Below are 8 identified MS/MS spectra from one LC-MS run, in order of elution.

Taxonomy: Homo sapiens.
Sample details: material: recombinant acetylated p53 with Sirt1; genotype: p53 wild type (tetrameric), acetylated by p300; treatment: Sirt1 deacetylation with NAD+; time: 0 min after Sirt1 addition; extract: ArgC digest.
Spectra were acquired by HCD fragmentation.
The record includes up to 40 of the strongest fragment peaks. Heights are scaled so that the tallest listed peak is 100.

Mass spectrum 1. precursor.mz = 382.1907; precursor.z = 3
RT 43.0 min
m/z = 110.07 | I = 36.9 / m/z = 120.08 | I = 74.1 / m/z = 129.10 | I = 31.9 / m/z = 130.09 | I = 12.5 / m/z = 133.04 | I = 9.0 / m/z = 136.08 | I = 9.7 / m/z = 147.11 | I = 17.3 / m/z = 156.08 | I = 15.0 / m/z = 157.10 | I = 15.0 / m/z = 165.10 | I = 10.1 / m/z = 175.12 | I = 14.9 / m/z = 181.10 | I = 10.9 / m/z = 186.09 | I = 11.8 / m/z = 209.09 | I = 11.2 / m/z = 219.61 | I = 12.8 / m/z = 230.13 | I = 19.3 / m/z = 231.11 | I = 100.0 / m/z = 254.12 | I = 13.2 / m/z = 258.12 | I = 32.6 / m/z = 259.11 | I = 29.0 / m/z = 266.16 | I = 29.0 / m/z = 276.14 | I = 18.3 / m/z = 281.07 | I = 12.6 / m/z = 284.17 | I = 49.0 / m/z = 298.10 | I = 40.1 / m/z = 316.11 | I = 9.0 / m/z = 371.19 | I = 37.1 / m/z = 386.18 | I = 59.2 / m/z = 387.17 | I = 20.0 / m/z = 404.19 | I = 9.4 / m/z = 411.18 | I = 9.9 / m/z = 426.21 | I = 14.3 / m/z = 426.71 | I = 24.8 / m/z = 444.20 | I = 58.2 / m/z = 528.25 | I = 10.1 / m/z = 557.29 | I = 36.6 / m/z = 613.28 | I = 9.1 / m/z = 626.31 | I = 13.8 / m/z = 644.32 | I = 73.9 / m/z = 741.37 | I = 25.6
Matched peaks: F immonium 120.08; y(5) 644.32; b(3)-H2O 386.18; y(3) 444.20; y(2) 284.17; internal C[+57.0215]H 298.10; y(6)++ 371.19; H immonium 110.07; y(4) 557.29; b(2)-H2O 258.12; y(1)-H2O 129.10; y(2)-H2O 266.16; b(2)-NH3 259.11; y(6) 741.37; y(7)-NH3++ 426.71; b(2) 276.14; y(1) 147.11; y(5)-H2O 626.31; y(1)-NH3 130.09; internal LC[+57.0215]H 411.18; b(3) 404.19; C(cam) immonium 133.04
Interpretation: QFQPSLC[+57.0215]HK [0.99]
Formula: C50H77N15O14S
Specificity: one end was not made by the enzyme
Order taken from the database: Q1-F2

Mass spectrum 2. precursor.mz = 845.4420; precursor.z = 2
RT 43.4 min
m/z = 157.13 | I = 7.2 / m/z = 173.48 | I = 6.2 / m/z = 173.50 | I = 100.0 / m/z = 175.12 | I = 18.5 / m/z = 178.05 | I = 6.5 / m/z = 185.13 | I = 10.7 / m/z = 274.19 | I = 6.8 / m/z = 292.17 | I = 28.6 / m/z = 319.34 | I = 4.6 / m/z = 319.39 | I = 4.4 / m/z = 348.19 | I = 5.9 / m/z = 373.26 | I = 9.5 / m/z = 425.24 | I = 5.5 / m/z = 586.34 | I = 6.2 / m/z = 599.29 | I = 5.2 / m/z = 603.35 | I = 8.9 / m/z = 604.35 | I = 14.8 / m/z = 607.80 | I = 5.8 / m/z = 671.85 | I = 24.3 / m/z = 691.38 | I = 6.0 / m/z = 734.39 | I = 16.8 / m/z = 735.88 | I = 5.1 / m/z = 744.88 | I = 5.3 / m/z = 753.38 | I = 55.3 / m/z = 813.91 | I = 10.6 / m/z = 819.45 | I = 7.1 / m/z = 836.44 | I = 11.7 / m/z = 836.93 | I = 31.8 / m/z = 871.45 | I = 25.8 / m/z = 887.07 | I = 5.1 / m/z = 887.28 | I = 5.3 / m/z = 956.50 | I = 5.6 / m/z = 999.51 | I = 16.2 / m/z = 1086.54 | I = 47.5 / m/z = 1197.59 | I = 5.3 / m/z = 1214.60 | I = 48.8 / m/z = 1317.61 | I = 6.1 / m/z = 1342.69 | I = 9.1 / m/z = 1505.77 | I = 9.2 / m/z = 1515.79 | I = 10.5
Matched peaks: y(12)++ 753.38; y(10) 1214.60; y(9) 1086.54; precursor-NH3++ 836.93; internal YK 292.17; y(7) 871.45; y(11)++ 671.85; y(1) 175.12; y(6) 734.39; y(8) 999.51; b(5) 604.35; precursor-H2O++ 836.44; b(2) 185.13; b(13) 1515.79; y(3) 373.26; y(12) 1505.77; y(11) 1342.69; y(5) 603.35; a(2) 157.13; y(2) 274.19; b(5)-H2O 586.34; b(11) 1317.61; b(6) 691.38; b(3) 348.19; y(10)++ 607.80; b(8) 956.50; y(10)-NH3 1197.59; y(12)-NH3++ 744.88; y(10)-NH3++ 599.29
Interpretation: AIYKQSQHMTEVVR [0.99]
Formula: C73H120N22O22S
Specificity: one end was not made by the enzyme
Order taken from the database: A1-I2, T10-E11

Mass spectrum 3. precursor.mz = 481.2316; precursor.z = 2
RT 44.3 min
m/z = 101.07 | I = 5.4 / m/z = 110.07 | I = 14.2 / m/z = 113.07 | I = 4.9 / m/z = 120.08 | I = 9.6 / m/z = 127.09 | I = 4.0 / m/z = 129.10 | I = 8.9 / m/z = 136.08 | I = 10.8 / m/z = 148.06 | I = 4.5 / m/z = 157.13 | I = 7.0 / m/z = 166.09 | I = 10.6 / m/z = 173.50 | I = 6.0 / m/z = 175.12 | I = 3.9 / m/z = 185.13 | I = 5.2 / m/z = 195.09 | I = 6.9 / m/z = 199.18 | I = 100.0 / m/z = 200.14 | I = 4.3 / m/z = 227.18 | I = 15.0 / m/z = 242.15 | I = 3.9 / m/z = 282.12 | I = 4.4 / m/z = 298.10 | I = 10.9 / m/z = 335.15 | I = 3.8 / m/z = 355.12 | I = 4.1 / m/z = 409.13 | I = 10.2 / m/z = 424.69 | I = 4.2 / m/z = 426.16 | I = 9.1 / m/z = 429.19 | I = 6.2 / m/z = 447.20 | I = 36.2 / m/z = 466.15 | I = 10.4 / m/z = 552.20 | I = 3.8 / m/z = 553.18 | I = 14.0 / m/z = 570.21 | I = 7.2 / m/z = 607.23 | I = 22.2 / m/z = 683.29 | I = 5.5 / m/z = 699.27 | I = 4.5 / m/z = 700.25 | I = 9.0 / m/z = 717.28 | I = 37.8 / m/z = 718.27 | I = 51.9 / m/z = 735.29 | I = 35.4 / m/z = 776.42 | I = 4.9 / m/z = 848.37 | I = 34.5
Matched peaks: a(2) 199.18; y(6)-NH3 718.27; y(6)-H2O 717.28; y(4) 447.20; y(6) 735.29; y(7) 848.37; y(5) 607.23; b(2) 227.18; H immonium 110.07; internal C[+57.0215]H 298.10; y(1) 166.09; F immonium 120.08; internal QC[+57.0215]H 426.16; internal HG 195.09; y(4)-H2O 429.19; Q immonium 101.07; internal HGS 282.12; y(7)++ 424.69; internal C[+57.0215]HG 355.12; internal IQ 242.15
Interpretation: IIQC[+57.0215]HGSF [0.99]
Formula: C42H64N12O12S
Specificity: one end was not made by the enzyme
Order taken from the database: H5-S7

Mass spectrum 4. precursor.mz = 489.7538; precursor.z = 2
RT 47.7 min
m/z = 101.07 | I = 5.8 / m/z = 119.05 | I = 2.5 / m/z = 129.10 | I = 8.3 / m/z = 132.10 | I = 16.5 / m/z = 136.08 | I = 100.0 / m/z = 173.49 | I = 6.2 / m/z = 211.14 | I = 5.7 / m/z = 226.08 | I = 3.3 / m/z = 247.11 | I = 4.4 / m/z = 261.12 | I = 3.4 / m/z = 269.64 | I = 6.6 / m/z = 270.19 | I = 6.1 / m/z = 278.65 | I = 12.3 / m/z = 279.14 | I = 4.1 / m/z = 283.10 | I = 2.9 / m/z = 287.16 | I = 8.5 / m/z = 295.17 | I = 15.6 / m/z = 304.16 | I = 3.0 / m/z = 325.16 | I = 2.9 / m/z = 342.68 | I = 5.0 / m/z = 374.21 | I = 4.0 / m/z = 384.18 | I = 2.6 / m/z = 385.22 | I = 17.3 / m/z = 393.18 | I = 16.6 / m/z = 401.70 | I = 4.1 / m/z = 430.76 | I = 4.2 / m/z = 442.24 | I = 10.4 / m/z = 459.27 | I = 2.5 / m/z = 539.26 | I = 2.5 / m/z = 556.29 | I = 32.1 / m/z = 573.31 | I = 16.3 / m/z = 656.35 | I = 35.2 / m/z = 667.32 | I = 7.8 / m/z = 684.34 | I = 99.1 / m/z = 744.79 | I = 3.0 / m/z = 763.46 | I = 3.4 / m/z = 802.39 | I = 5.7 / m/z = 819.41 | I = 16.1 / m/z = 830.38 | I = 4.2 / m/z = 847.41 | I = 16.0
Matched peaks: Y immonium 136.08; b(6) 684.34; a(6) 656.35; b(5) 556.29; b(3) 385.22; y(1) 132.10; a(7) 819.41; b(7) 847.41; y(2) 295.17; b(5)++ 278.65; b(4) 442.24; b(6)-NH3 667.32; b(5)-H2O++ 269.64; b(2) 270.19; Q immonium 101.07; b(6)++ 342.68; b(7)-NH3 830.38; b(5)-NH3 539.26
Interpretation: RLDGNQYL [0.99]
Formula: C42H67N13O14
Specificity: one end was not made by the enzyme
Order taken from the database: R1-L2

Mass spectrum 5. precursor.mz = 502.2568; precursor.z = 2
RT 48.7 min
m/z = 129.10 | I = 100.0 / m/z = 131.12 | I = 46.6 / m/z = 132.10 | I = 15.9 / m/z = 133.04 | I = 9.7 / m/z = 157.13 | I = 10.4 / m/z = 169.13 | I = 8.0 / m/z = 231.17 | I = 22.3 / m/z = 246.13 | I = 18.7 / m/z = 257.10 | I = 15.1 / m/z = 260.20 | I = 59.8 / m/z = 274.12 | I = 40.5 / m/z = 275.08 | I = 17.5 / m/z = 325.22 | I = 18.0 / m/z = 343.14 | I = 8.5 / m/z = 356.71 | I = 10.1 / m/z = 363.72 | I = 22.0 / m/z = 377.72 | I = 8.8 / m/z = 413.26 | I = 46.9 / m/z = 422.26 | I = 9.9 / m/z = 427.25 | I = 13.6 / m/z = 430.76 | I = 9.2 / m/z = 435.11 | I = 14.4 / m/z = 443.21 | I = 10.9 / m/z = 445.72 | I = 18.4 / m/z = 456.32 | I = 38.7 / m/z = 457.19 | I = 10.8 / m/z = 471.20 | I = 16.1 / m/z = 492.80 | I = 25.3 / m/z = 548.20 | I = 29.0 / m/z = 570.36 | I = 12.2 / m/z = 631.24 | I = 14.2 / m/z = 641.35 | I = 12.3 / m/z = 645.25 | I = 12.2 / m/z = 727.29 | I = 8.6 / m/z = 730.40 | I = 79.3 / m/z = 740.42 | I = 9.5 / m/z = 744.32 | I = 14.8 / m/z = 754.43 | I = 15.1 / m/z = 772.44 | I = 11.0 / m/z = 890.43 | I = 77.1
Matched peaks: y(6) 730.40; y(7) 890.43; y(2) 260.20; b(2) 274.12; y(4) 456.32; b(4) 548.20; a(2) 246.13; y(7)++ 445.72; internal PVK 325.22; internal C[+57.0215]N 275.08; internal C[+57.0215]NPV 471.20; y(1) 132.10; b(6) 744.32; internal C[+57.0215]C[+57.0215]N 435.11; b(5) 645.25; y(5) 570.36; C(cam) immonium 133.04; b(6)-NH3 727.29
Interpretation: LC[+57.0215]C[+57.0215]NPVKL [0.99]
Formula: C42H74N12O12S2
Specificity: one end was not made by the enzyme
Order taken from the database: none

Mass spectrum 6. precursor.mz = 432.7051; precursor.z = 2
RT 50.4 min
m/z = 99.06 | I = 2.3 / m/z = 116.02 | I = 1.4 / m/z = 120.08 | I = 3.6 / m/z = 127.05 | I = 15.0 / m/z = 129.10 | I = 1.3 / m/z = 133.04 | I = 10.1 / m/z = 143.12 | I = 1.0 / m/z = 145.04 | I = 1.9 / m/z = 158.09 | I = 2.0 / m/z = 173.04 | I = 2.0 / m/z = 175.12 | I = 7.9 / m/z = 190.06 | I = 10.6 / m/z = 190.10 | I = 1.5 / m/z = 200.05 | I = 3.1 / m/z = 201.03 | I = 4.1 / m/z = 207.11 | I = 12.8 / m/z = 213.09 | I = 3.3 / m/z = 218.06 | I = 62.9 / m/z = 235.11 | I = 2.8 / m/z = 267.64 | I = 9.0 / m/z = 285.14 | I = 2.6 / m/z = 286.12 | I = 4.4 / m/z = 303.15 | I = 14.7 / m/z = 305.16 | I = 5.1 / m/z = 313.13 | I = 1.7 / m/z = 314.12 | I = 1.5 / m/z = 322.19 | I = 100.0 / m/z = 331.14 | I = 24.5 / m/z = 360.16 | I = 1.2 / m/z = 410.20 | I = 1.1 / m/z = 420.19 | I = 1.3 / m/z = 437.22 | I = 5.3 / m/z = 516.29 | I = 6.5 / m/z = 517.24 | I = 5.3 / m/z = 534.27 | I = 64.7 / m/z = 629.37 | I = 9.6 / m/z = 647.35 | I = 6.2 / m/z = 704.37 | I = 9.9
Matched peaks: y(2) 322.19; y(4) 534.27; b(2) 218.06; b(3) 331.14; a(3) 303.15; a(2) 190.06; a(1) 133.04; y(6) 704.37; y(4)++ 267.64; y(1) 175.12; y(5) 647.35; y(3) 437.22; y(4)-NH3 517.24; y(2)-NH3 305.16; F immonium 120.08; internal PD 213.09; b(2)-H2O 200.05; y(1)-NH3 158.09; b(3)-H2O 313.13; y(3)-NH3 420.19; internal PDF 360.16
Interpretation: C[+57.0215]GIPDFR [0.99]
Formula: C37H57N11O11S
Specificity: one end was not made by the enzyme
Order taken from the database: none

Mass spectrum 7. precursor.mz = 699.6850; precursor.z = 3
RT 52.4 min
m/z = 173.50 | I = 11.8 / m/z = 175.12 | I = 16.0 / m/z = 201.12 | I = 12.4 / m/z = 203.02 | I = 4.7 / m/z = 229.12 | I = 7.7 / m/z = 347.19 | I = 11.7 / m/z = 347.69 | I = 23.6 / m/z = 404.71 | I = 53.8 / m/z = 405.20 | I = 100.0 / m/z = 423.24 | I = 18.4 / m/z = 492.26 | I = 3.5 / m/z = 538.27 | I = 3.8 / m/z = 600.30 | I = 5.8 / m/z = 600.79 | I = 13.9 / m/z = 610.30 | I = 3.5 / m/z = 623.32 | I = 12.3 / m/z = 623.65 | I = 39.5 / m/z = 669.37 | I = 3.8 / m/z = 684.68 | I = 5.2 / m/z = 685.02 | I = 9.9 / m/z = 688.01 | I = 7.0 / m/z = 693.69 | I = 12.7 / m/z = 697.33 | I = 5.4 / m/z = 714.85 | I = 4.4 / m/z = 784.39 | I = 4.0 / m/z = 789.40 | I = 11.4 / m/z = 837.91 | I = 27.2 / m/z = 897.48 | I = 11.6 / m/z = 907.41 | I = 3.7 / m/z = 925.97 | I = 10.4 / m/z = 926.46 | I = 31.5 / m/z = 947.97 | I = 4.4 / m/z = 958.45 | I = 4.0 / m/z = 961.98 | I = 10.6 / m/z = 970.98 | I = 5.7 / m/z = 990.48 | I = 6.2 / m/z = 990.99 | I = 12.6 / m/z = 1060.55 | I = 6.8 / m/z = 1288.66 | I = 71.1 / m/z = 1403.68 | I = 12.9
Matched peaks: y(6)++ 405.20; b(11) 1288.66; y(15)+++ 623.65; y(15)-NH3++ 926.46; b(14)++ 837.91; y(5)++ 347.69; y(3) 423.24; y(1) 175.12; y(9)++ 600.79; b(12) 1403.68; precursor-H2O+++ 693.69; y(16)-NH3++ 990.99; a(2) 201.12; b(8) 897.48; b(16)++ 961.98; y(15)-H2O++ 925.97; b(2) 229.12; b(9) 1060.55; y(16)-H2O++ 990.48; y(11)++ 714.85; y(12)-NH3++ 784.39; y(4) 538.27; b(6) 669.37; y(7)-NH3 907.41
Interpretation: VEGNLRVEYLDDRN[+0.9840]TFR [0.99]
Formula: C90H141N27O31
Order taken from the database: V1-E2, G3-R6, V7-E8, L10-D11, T15-F16

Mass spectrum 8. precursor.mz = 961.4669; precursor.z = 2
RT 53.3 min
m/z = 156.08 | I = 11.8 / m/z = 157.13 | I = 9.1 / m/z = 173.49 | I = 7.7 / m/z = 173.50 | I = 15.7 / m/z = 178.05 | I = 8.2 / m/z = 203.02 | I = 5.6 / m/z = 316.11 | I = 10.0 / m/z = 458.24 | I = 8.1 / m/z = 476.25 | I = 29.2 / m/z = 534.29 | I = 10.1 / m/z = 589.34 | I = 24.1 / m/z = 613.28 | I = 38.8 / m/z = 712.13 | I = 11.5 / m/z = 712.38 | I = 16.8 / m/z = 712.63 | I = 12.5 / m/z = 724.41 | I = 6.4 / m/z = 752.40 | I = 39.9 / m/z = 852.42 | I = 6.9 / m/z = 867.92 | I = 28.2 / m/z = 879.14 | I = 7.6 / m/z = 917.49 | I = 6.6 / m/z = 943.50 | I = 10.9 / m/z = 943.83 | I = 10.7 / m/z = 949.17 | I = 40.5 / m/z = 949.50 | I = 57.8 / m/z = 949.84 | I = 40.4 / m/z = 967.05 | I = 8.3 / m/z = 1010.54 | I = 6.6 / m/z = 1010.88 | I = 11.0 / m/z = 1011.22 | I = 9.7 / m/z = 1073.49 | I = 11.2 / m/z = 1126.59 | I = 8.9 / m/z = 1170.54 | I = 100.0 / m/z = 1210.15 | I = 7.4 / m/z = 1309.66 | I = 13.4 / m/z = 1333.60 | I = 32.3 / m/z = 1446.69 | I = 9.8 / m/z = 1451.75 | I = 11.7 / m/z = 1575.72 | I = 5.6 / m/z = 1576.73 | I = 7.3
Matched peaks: y(10) 1170.54; b(6) 752.40; y(5) 613.28; y(11) 1333.60; b(4) 476.25; b(5) 589.34; b(11) 1309.66; y(1) 156.08; y(9) 1073.49; internal KEIY 534.29; y(2) 316.11; y(12) 1446.69; b(4)-H2O 458.24; y(13) 13C 1576.73; y(14)++ 852.42; a(6) 724.41; y(13) 1575.72
Interpretation: FAKEIYPGQFQPSLC[+57.0215]H [0.99]
Formula: C89H128N22O24S
Specificity: one end was not made by the enzyme
Order taken from the database: F1-A2, G8-Q11, P12-L14